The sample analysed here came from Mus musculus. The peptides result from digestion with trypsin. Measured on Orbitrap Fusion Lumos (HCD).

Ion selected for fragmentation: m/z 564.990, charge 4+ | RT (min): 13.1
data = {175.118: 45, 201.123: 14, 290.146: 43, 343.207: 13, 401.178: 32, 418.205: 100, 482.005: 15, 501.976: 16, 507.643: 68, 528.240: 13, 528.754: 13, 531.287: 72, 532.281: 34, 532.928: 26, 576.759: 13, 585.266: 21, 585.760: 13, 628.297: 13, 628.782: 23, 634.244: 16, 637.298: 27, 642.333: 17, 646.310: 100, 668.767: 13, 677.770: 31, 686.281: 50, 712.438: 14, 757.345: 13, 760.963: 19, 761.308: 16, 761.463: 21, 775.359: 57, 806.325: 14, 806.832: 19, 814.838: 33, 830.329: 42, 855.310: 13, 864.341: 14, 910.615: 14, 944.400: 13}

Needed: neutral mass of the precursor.
It comes to 2255.931 Da, via (m/z − 1.00728) × 4.

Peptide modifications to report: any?
Yes, the peptide bears phosphorylation on S8.

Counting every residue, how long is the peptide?
Length: 19 residues.

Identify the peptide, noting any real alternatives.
{"TDRGTDDS[+79.9663]PKNSQEDLQDR": "fairly high"}

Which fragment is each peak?
y1 at 175.118 | y2 at 290.146 | y3-NH3 at 401.178 | y3 at 418.205 | b10-H3PO4++ at 528.240 | y4 at 531.287 | b11-H3PO4++ at 585.266 | y5-H2O at 628.297 | b12-H3PO4++ at 628.782 | b11++ at 634.244 | y5 at 646.310 | b12-H2O++ at 668.767 | b12++ at 677.770 | y6-H2O at 757.345 | b7 at 761.308 | y6 at 775.359 | b14++ at 806.325 | b14++ M+1 at 806.832 | b15-H3PO4++ at 814.838 | b8-H3PO4 at 830.329 | b15-NH3++ at 855.310

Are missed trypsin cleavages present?
2 found, after R3 and K10.